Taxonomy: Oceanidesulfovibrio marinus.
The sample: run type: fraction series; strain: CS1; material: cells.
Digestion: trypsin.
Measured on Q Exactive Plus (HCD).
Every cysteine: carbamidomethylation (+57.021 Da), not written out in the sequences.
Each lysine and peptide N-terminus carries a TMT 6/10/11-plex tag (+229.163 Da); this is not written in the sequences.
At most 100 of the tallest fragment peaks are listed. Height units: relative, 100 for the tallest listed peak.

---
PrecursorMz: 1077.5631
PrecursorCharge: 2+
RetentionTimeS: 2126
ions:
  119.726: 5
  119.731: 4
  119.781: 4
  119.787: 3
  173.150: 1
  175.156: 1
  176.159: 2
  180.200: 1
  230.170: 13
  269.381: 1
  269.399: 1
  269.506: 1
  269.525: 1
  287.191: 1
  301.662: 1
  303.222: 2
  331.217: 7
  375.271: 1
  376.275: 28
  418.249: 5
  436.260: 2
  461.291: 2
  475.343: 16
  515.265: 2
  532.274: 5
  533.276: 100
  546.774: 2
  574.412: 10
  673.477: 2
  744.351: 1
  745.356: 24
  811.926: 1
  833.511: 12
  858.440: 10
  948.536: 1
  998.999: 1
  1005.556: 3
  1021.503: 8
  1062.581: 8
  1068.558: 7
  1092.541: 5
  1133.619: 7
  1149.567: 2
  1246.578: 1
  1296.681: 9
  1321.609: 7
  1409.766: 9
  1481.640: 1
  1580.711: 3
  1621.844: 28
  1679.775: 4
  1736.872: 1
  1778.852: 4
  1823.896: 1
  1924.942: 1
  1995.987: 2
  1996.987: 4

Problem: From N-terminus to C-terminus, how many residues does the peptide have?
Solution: It contains 16 residues.

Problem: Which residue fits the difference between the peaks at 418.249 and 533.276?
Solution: The gap equals 115.027 and corresponds to aspartate (D), which has a residue mass of 115.027.

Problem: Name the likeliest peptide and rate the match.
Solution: TSDPDIYAGGDCVVVK, firm, 99%

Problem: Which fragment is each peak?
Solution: {"230.170": "intact tag", "303.222": "a1", "331.217": "b1", "376.275": "y1", "418.249": "b2", "475.343": "y2", "515.265": "b3-H2O", "533.276": "b3", "574.412": "y3", "673.477": "y4", "745.356": "b5", "833.511": "y5", "858.440": "b6", "948.536": "y6", "1005.556": "y7", "1021.503": "b7", "1062.581": "y8", "1068.558": "p-H2O^2", "1092.541": "b8", "1133.619": "y9", "1149.567": "b9", "1296.681": "y10", "1321.609": "b11", "1409.766": "y11", "1481.640": "b12", "1580.711": "b13", "1621.844": "y13", "1679.775": "b14", "1736.872": "y14", "1778.852": "b15", "1823.896": "y15"}

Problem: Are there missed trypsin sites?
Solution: None present.

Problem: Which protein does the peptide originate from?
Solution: Pyridine nucleotide-disulfide oxidoreductase (E8L03_12370, A0ABX6NGD9), residues 283 to 298; it is shared, with other genes numbering 1.

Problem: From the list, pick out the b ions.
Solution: b1, b2, b3, b5, b6, b7, b8, b9, b11, b12, b13, b14 and b15.